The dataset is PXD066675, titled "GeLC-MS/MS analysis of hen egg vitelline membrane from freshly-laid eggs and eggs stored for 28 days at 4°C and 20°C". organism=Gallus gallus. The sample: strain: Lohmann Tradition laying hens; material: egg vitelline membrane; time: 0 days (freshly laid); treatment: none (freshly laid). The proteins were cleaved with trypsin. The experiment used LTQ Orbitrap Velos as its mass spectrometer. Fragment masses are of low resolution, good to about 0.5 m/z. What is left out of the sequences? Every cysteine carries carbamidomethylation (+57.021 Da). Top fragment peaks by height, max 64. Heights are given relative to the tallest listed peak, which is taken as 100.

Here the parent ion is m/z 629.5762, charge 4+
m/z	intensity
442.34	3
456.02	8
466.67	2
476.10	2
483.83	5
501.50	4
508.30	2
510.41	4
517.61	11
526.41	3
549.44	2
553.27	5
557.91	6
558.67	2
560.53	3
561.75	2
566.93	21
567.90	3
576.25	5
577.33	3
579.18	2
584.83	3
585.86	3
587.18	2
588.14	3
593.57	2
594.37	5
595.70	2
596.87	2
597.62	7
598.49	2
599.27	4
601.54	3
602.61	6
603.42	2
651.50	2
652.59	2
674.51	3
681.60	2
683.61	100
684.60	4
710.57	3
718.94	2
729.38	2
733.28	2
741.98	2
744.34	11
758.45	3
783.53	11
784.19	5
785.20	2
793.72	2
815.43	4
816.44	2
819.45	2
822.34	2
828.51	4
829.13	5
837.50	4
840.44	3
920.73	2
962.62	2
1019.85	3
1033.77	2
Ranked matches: {"TREYTSVITVPN(+0.98)GGHWGKWGIR": 0.75}
Measured neutral mass: 2514.276 Da
Annotation:
y12+++ 456.02
b10-H2O++ 566.93
y12++ 683.61
y14++ 783.53
b7 837.50